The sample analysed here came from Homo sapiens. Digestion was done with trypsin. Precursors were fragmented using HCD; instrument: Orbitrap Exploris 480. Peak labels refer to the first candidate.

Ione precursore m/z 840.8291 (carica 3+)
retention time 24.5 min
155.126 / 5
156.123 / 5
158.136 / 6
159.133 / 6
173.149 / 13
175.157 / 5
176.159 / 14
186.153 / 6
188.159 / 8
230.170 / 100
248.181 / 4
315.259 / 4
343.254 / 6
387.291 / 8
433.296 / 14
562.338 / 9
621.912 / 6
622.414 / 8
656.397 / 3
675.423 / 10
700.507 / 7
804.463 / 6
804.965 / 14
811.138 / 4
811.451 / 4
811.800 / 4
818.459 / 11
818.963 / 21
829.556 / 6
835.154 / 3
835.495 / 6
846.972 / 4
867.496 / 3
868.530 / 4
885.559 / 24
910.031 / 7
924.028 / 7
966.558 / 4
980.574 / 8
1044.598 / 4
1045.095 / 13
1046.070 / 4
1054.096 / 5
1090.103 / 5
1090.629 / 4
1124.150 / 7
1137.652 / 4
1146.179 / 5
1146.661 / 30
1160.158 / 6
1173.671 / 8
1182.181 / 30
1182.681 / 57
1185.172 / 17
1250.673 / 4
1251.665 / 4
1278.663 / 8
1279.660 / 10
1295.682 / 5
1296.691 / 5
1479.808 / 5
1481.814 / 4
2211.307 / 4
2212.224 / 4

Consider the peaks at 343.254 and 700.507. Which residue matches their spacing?
Between the peaks lies a gap of 357.253, matching lysine (K) with a TMT 6/10/11-plex tag, for which the residue mass is 357.258.

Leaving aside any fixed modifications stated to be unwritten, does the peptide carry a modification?
Yes, the peptide carries a TMT 6/10/11-plex tag on the N-terminus, a TMT 6/10/11-plex tag on K2, carbamidomethylation on C4, carbamidomethylation on C5, a TMT 6/10/11-plex tag on K7, carbamidomethylation on E11 and a TMT 6/10/11-plex tag on K12.

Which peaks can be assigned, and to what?
y2 +E[Carbamidomethyl]K[TMT6plex] 562.338; y3 +L 675.423; y5 +PL 885.559; y6^2 +K[TMT6plex] 621.912; b1 +[TMT6plex]-L 343.254; b2 +K[TMT6plex] 700.507; b3 +E 829.556; b6 +C[Carbamidomethyl]C[Carbamidomethyl]E 1278.663; b7^2 +K[TMT6plex] 818.459; y5-NH3 868.530; a1 315.259; precursor-NH3^3 835.154; whole tag 230.170; y6^2 isotope 622.414; precursor-NH3^3 isotope 835.495; b6 isotope 1279.660

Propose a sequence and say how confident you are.
[TMT6plex]-LK[TMT6plex]EC[Carbamidomethyl]C[Carbamidomethyl]EK[TMT6plex]PLLE[Carbamidomethyl]K[TMT6plex]
Est. probability: 0.90

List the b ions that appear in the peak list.
b1, b2, b3, b6 and b7.

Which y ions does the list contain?
y2, y3, y5 and y6.

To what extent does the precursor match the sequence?
theoretical_mz=840.8282; error=+1.1 ppm.